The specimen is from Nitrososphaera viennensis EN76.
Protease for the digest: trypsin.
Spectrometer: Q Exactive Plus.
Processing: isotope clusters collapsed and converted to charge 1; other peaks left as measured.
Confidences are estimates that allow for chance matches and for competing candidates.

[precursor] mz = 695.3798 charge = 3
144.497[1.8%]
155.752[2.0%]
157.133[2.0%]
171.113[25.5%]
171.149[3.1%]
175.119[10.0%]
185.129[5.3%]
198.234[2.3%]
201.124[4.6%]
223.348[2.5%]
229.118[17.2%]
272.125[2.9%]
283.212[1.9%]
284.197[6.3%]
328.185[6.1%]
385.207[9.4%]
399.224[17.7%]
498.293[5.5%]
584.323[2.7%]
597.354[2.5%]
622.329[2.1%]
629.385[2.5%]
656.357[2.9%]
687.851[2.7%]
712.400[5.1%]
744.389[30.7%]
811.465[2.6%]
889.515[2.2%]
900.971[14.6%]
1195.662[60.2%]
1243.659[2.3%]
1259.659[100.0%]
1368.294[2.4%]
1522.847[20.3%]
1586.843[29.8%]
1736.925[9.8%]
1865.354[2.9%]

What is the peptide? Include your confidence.
GIIDVVIDPM[+15.9949]ETRPMIIR 0.90 / GIIDVVIDPMETRPM[+15.9949]IIR 0.10
Positional isomers that this scan does not fully resolve.

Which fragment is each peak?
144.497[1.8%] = n/a
155.752[2.0%] = n/a
157.133[2.0%] = n/a
171.113[25.5%] = b2
171.149[3.1%] = n/a
175.119[10.0%] = y1
185.129[5.3%] = n/a
198.234[2.3%] = n/a
201.124[4.6%] = internal ID-28
223.348[2.5%] = n/a
229.118[17.2%] = internal ID
272.125[2.9%] = n/a
283.212[1.9%] = n/a
284.197[6.3%] = b3
328.185[6.1%] = internal IDV
385.207[9.4%] = n/a
399.224[17.7%] = b4
498.293[5.5%] = b5
584.323[2.7%] = n/a
597.354[2.5%] = n/a
622.329[2.1%] = n/a
629.385[2.5%] = y5
656.357[2.9%] = n/a
687.851[2.7%] = y11^2
712.400[5.1%] = n/a
744.389[30.7%] = y12^2
811.465[2.6%] = n/a
889.515[2.2%] = n/a
900.971[14.6%] = y15^2
1195.662[60.2%] = y10-64
1243.659[2.3%] = n/a
1259.659[100.0%] = y10
1368.294[2.4%] = n/a
1522.847[20.3%] = y13-64
1586.843[29.8%] = y13
1736.925[9.8%] = n/a
1865.354[2.9%] = n/a

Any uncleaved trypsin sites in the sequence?
No.

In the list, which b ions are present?
b2, b3, b4 and b5.

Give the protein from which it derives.
Acetyl-CoA/ propionyl-CoA carboxylase, carboxyltransferase subunit (accB, A0A060HG54), residues 475 to 492.